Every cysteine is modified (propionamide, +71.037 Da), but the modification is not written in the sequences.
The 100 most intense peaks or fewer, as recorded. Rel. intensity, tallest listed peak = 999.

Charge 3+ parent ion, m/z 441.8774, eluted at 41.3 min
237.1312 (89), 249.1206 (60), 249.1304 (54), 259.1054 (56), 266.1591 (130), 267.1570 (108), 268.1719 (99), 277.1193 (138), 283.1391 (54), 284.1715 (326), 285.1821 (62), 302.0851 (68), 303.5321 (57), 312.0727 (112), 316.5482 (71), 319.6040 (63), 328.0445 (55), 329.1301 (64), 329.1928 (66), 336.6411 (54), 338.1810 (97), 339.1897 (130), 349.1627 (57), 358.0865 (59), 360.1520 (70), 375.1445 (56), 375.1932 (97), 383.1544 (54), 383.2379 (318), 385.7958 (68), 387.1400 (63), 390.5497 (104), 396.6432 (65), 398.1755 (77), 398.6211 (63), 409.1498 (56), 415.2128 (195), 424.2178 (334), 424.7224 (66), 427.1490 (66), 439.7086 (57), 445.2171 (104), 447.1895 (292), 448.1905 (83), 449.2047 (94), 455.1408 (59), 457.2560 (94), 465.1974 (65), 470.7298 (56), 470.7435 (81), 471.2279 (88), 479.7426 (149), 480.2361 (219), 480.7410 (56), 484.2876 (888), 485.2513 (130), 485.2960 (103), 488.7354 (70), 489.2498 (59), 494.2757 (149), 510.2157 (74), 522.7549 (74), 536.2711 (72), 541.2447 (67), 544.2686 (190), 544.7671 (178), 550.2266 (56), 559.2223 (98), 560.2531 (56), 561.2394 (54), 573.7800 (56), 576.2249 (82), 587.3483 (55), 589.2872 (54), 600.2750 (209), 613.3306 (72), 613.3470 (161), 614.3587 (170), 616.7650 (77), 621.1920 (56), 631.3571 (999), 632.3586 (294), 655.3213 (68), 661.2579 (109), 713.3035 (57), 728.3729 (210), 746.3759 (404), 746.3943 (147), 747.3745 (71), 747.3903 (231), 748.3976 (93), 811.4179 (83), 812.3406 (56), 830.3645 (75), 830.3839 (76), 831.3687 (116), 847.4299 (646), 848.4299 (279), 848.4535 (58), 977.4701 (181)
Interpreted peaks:
FT internal: 249.1206
FE-H2O internal: 259.1054
y2-H2O: 266.1591
FE internal: 277.1193
y2: 284.1715
TVH internal: 338.1810
y3: 383.2379
y7-H2O++: 415.2128
y7++: 424.2178
y7++ 13C: 424.7224
AFET internal: 449.2047
TDFT internal: 465.1974
y8-H2O++: 479.7426
y4: 484.2876
FTVH internal: 485.2513
y8++: 488.7354
y10-NH3++: 589.2872
y5-H2O: 613.3470
y5: 631.3571
y5 13C: 632.3586
y6-H2O: 728.3729
y6: 746.3759
y6 13C: 747.3745
y7: 847.4299
y7 13C: 848.4299
Best candidate: EAFETDFTVHK (0.99)
Modifications: none
Calculated mass: 1322.6143 Da
Precursor error: -3.0 ppm
Intensity explained: 48%
Protein: Spectrin alpha chain, non-erythrocytic 1 (SPTAN1, Q13813)
Residues: 1913-1923
Protein's organism: Homo sapiens
Observed mass: 1322.610 Da

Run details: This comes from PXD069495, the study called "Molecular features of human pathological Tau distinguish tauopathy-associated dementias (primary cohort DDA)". Source species: Homo sapiens. Experimental condition: material: cerebral cortex; clinical group: chronic traumatic encephalopathy; extract: sarkosyl-insoluble fraction. Protein cleavage by trypsin. The peptides were measured on timsTOF Pro.